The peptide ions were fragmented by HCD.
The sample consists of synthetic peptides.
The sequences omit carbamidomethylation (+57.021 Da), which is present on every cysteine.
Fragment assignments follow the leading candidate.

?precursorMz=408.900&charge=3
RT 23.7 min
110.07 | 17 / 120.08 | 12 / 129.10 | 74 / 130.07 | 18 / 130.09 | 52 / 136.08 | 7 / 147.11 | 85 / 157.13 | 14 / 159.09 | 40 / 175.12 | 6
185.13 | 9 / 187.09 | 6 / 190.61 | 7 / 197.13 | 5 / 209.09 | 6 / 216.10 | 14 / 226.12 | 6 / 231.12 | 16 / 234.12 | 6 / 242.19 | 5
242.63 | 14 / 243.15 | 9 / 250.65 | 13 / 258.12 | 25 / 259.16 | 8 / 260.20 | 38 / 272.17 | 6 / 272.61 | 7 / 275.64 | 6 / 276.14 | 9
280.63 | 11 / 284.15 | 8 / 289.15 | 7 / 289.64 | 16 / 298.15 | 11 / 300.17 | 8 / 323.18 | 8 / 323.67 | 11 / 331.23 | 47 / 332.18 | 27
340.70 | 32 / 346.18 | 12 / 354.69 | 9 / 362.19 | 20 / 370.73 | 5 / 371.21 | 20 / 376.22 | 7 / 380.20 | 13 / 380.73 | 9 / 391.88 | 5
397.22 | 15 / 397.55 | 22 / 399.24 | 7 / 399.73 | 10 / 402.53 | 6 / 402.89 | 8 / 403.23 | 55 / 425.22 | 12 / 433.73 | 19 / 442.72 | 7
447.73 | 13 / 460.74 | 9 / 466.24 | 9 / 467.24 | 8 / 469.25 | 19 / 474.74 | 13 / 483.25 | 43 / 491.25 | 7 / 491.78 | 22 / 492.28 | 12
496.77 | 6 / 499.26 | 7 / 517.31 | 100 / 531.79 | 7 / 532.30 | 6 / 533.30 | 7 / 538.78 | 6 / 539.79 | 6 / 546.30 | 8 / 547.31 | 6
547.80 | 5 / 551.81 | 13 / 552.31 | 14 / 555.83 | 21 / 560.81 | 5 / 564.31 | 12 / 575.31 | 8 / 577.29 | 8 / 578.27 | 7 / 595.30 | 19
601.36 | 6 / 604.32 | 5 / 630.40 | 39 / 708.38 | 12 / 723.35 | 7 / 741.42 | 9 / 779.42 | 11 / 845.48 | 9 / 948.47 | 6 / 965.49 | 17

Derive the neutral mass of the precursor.
Neutral mass: 1223.678 Da; formula: (m/z − 1.00728) × 3.

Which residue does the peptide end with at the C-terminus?
K (lysine).

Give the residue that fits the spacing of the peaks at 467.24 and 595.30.
Taking the difference yields 128.06, in agreement with glutamine (Q), residue mass 128.06.

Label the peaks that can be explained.
147.11 [y1+]; 260.20 [y2+]; 331.23 [y3+]; 517.31 [y4+]; 259.16 [y4++]; 630.40 [y5+]; 845.48 [y7+]; 491.78 [y8++]; 555.83 [y9++]; 243.15 [b2+]; 380.20 [b3+]; 190.61 [b3++]; 467.24 [b4+]; 234.12 [b4++]; 595.30 [b5+]; 298.15 [b5++]; 708.38 [b6+]; 354.69 [b6++]; 447.73 [b7++]; 965.49 [b8+]; 483.25 [b8++]; 539.79 [b9++]; 129.10 [y1-H2O+]; 130.09 [y1-NH3+]; 242.19 [y2-H2O+]; 250.65 [y4-NH3++]; 741.42 [y6-NH3+]; 547.31 [y9-NH3++]; 226.12 [b2-NH3+]; 362.19 [b3-H2O+]; 577.29 [b5-H2O+]; 578.27 [b5-NH3+]; 289.15 [b5-H2O++]; 289.64 [b5-NH3++]; 346.18 [b6-NH3++]; 948.47 [b8-NH3+]; 474.74 [b8-NH3++]; 402.89 [precursor-H2O+++]; 403.23 [precursor-NH3+++]; 157.13 [int AI-CO]; 185.13 [int AI]; 216.10 [int SQ]; 258.12 [int WA]; 300.17 [int IW]; 371.21 [int IWA]; 466.24 [int HSQI]; 110.07 [immonium H]; 159.09 [immonium W]

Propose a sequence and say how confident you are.
NKHSQIWAIK, probability 0.99

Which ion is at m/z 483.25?
m/z 483.25 is identified as b8++, representing the first 8 residues (NKHSQIWA), charge 2+.

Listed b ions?
b2, b3, b4, b5, b6, b7, b8 and b9.